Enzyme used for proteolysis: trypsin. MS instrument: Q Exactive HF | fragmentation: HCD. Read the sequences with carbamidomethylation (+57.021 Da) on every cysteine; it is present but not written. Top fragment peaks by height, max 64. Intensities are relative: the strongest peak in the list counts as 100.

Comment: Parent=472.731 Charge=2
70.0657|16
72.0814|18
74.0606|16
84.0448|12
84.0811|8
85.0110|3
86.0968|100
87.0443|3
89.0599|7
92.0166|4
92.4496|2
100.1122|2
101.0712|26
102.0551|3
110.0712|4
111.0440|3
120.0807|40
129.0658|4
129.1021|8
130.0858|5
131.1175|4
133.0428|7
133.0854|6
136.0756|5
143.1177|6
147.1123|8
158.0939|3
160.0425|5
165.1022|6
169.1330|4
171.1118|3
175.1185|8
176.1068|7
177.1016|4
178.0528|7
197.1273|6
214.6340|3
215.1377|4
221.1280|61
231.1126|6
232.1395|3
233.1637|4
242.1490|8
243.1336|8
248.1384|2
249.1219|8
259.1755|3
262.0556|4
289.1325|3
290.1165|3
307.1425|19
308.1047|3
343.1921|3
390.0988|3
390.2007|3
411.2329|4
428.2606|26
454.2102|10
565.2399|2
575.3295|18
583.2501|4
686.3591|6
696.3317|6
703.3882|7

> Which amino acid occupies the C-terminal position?
The residue is lysine (K).

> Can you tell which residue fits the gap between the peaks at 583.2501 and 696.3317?
Here the gap is 113.0816, a match for leucine or isoleucine (L/I) with its residue mass of 113.0841.

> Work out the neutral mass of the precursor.
943.447 Da [(m/z − 1.00728) × 2].

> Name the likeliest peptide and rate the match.
TFLEFCK - 0.99

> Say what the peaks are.
y1 at 147.1123, y2 at 307.1425, y3 at 454.2102, y4 at 583.2501, y5 at 696.3317, b2 at 249.1219, y1-H2O at 129.1021, y1-NH3 at 130.0858, y2-H2O at 289.1325, y2-NH3 at 290.1165, y4-H2O at 565.2399, b2-H2O at 231.1126, a1 at 74.0606, a2 at 221.1280, int(LE-CO) at 215.1377, int(LE) at 243.1336, int(FC) at 308.1047, int(FLE) at 390.2007, imm(E-H2O) at 84.0448, imm(K-NH3) at 84.0811, imm(L/I) at 86.0968, imm(E) at 102.0551, imm(F) at 120.0807, imm(C(cam)) at 133.0428

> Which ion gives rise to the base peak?
mz=86.0968; ion=imm(L/I); description=the immonium ion of leucine or isoleucine